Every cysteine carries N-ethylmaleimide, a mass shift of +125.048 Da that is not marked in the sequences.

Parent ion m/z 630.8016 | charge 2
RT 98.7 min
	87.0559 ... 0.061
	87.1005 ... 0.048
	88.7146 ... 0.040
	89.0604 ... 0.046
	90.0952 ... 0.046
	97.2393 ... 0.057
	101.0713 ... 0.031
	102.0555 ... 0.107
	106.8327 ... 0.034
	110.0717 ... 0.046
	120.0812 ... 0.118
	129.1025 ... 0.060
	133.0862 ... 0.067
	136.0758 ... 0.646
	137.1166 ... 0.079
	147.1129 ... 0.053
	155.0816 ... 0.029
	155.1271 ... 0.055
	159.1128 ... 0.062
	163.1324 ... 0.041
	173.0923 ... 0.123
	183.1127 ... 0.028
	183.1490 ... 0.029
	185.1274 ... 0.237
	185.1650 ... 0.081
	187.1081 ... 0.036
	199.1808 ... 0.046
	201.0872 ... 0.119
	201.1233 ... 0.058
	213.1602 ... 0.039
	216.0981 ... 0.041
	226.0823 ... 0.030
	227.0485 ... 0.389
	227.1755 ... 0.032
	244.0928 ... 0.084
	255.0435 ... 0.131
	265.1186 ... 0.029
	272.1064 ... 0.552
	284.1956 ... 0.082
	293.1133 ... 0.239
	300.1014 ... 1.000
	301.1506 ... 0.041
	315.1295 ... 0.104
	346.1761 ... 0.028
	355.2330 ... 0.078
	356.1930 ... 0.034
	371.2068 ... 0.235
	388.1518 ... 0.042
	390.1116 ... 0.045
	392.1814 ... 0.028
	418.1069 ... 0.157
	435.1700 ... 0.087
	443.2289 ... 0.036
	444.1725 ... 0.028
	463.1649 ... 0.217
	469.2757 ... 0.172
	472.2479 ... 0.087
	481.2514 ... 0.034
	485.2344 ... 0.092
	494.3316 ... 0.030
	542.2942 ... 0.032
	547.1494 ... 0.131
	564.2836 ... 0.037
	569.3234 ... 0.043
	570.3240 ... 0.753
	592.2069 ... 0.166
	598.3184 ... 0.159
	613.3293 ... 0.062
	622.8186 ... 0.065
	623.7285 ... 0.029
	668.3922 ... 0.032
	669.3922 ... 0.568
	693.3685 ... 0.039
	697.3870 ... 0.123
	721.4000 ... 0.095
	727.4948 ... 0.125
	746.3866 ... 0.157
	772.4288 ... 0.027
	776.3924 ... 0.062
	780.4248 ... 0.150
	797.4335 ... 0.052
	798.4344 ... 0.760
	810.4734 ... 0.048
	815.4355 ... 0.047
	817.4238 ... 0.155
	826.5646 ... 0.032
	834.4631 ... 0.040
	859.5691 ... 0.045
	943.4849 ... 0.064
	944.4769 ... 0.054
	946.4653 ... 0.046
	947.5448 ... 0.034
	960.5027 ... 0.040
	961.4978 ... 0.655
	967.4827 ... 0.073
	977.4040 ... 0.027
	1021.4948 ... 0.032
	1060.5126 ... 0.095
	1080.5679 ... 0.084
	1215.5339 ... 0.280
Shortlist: {"CAYEVTNAVR(+10.01)": "99%"}
Error: +3.4 ppm; Matched intensity: 57%; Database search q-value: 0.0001; Source protein: Protein ROP (Rop, Q07327); Residues: 560-569; Observed mass: 1259.589 Da
Peak labels: 185.13 -> y1, 284.20 -> y2, 355.23 -> y3, 469.28 -> y4, 570.32 -> y5, 669.39 -> y6, 798.43 -> y7, 961.50 -> y8, 481.25 -> y8(2+), 300.10 -> b2, 463.16 -> b3, 592.21 -> b4, 977.40 -> b8, 780.42 -> y7-H2O, 943.48 -> y8-H2O, 944.48 -> y8-NH3, 472.25 -> y8-H2O(2+), 272.11 -> a2, 435.17 -> a3, 183.11 -> internal VT-H2O, 201.12 -> internal VT, 216.10 -> internal TN, 265.12 -> internal YE-CO, 293.11 -> internal YE, 392.18 -> internal YEV, 87.06 -> immonium N, 102.06 -> immonium E, 136.08 -> immonium Y

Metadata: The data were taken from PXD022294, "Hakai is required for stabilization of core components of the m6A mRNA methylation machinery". Sample source (organism): Drosophila melanogaster. Experimental condition: strain: S2R+; material: cells; silac mix: Hakai knockdown (heavy) vs lacZ control knockdown (light), forward. The protease used was trypsin. Run on Q Exactive Plus, fragmented with HCD.